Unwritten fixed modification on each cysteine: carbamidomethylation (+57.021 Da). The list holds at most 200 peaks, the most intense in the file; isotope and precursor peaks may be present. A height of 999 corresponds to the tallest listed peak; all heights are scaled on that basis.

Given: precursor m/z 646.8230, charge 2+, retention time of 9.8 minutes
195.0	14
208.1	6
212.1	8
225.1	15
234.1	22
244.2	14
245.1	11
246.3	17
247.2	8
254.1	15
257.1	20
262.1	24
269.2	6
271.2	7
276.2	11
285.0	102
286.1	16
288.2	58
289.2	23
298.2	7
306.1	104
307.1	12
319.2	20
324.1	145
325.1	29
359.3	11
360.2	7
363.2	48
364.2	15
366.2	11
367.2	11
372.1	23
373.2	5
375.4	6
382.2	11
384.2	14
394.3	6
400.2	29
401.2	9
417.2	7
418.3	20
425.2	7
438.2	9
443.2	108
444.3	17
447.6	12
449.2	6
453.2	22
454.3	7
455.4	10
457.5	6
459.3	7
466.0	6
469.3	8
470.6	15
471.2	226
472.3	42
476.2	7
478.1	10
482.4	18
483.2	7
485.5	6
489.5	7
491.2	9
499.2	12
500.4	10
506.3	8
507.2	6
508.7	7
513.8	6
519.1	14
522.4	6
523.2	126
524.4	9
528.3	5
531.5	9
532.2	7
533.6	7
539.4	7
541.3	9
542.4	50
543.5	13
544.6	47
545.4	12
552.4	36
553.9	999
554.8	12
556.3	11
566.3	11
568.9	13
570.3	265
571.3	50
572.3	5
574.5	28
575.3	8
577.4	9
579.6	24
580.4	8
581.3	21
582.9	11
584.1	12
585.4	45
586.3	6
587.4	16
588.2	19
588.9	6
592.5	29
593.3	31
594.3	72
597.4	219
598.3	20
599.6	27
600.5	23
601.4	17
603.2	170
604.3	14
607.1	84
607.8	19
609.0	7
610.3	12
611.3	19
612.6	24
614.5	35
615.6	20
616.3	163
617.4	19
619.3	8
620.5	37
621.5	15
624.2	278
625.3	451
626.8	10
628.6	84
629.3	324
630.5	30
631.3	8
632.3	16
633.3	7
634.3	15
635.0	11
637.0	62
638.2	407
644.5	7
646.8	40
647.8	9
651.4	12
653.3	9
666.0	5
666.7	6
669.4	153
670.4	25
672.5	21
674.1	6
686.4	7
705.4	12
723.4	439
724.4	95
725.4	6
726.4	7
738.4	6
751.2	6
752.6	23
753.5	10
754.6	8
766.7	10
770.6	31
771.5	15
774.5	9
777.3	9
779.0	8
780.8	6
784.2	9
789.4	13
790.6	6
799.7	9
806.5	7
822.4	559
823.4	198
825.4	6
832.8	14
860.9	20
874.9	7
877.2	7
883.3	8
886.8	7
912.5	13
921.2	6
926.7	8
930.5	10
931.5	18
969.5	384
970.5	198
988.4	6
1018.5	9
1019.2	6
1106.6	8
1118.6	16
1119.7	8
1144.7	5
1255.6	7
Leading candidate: VSHFVVTCSTR
Assignment confidence: 0.99
Modifications: only the fixed ones
Theoretical neutral mass: 1291.6343 Da
Share of listed intensity explained: 59%
Backbone bonds with an ion: 8 of 10
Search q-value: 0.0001
Taxon: Trypanosoma brucei
Neutral mass: 1291.631 Da
Order taken from the database: S9-R11
Peak identities: 363.2 -> y3, 523.2 -> y4, 624.2 -> y5, 723.4 -> y6, 822.4 -> y7, 969.5 -> y8, 553.9 -> y9^2, 597.4 -> y10^2, 324.1 -> b3, 471.2 -> b4, 570.3 -> b5, 669.4 -> b6, 306.1 -> b3-H2O, 453.2 -> b4-H2O, 552.4 -> b5-H2O, 752.6 -> b7-H2O, 443.2 -> a4, 542.4 -> a5, 638.2 -> precursor-H2O^2, 364.2 -> y3 M+1, 454.3 -> b4-H2O M+1, 472.3 -> b4 M+1, 524.4 -> y4 M+1, 571.3 -> b5 M+1, 670.4 -> b6 M+1, 724.4 -> y6 M+1, 753.5 -> b7-H2O M+1, 823.4 -> y7 M+1, 970.5 -> y8 M+1

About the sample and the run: Organism(s): Trypanosoma brucei brucei TREU927. Sample details: strain: TREU927; material: affinity-purified mitoribosomal small subunit assembly intermediate. The proteins had been digested by trypsin. Instrument: LTQ Orbitrap Elite. Fragment m/z values are accurate only to about 0.5.